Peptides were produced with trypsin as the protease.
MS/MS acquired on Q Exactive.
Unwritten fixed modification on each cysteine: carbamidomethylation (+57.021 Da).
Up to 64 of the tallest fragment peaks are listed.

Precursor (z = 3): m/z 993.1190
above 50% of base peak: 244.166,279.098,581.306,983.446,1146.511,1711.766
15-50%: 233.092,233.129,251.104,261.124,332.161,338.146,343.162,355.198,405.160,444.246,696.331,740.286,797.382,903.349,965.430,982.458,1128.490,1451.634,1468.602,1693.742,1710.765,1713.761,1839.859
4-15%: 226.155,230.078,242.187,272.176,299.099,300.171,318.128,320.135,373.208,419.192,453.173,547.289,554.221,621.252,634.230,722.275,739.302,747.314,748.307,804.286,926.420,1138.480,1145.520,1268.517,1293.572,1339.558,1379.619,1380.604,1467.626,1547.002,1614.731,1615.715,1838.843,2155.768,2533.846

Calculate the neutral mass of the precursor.
Neutral mass: 2976.335 Da; formula: (m/z − 1.00728) × 3.

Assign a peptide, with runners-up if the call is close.
YDINDSMWLKPYASFYGETN(+0.98)HAEPK (confidence 0.99)

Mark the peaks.
244.17: y2; 373.21: y3; 444.25: y4; 581.31: y5; 696.33: y6; 797.38: y7; 926.42: y8; 983.45: y9; 1146.51: y10; 1293.57: y11; 1380.60: y12; 1451.63: y13; 1711.77: y15; 1839.86: y16; 279.10: b2; 621.25: b5; 1138.48: b9; 226.16: y2-H2O; 355.20: y3-H2O; 965.43: y9-H2O; 1128.49: y10-H2O; 1693.74: y15-H2O; 251.10: a2; 230.08: internal ND; 233.13: internal PY-CO; 242.19: internal LK; 261.12: internal PY; 272.18: internal WL-CO; 300.17: internal WL; 318.13: internal MW; 320.14: internal HAE-H2O; 332.16: internal PYA; 338.15: internal HAE; 343.16: internal DIN; 405.16: internal SMW; 419.19: internal PYAS; 453.17: internal N(+0.98)HAE

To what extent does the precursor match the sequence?
Taking 993.1165 as the calculated m/z, the error equals +2.5 ppm.

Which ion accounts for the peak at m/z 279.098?
m/z 279.098 represents b2, namely the first 2 residues (YD), charge 1+.

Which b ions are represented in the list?
b2, b5 and b9.